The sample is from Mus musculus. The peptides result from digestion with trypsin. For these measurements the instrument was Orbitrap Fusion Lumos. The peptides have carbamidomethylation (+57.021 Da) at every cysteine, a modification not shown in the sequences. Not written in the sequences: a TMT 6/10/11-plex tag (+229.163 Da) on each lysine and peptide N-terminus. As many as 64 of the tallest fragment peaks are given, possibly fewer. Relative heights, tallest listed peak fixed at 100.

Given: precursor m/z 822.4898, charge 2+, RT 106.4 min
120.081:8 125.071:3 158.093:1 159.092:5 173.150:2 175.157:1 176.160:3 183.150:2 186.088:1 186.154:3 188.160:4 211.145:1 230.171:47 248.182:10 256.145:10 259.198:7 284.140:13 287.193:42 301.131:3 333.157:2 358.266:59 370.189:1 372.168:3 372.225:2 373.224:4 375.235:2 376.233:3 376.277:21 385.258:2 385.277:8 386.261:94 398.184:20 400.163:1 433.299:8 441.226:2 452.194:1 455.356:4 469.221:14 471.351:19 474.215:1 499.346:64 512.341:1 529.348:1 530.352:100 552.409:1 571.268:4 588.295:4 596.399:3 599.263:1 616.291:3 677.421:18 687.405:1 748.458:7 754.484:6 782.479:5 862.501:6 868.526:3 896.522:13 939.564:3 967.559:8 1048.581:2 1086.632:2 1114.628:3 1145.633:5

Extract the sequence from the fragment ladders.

Precursor: m/z 822.4898; charge: 2+; neutral mass: 1642.965 Da.

We read the y series from the C-terminus, starting from water plus a proton (19.018):
y1 376.277: +357.259 = K(+229.16)
y2 433.299: +57.022 = G
y3 530.352: +97.053 = P
y4 677.421: +147.069 = F
y5 748.458: +71.037 = A
y6 862.501: +114.043 = N
y7 1048.581: +186.080 = W
y8 1145.633: +97.052 = P
Mass difference, last y ion to MH+: 498.34 = a gap consistent with L/I + R, after taking off the terminal +229.16

Stepping through the b ions from the N-terminus, beginning from a proton (1.007):
b1 287.193: +286.186 = G with the terminal +229.16
b2 386.261: +99.068 = V
b3 499.346: +113.085 = L/I
b4 596.399: +97.053 = P
b5 782.479: +186.080 = W
b6 896.522: +114.043 = N
b7 967.559: +71.037 = A
b8 1114.628: +147.069 = F
From the last b ion up to MH+ less water: 511.33 = a stretch that the mass alone does not identify

Peptide match GVLPWNAFPGK; calc. mass 1642.960 Da. Telling L from I takes more than these masses.

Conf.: 0.99
Annotated peaks:
ion	m/z
imm. F	120.081
int(NA-CO)	158.093
imm. W	159.092
int(LP-CO)	183.150
int(NA)	186.088
int(LP)	211.145
cleaved tag	230.171
int(PW-CO)	256.145
a1+	259.198
int(PW)	284.140
b1+	287.193
int(WN)	301.131
int(NAF)	333.157
a2+	358.266
int(WNA)	372.168
y1+	376.277
b2+	386.261
int(PWN)	398.184
y2+	433.299
int(PWNA)	469.221
a3+	471.351
b3+	499.346
y3-H2O+	512.341
y3+	530.352
b4+	596.399
int(PWNAF)	616.291
y4+	677.421
y5+	748.458
a5+	754.484
b5+	782.479
y6+	862.501
a6+	868.526
b6+	896.522
a7+	939.564
b7+	967.559
y7+	1048.581
a8+	1086.632
b8+	1114.628
y8+	1145.633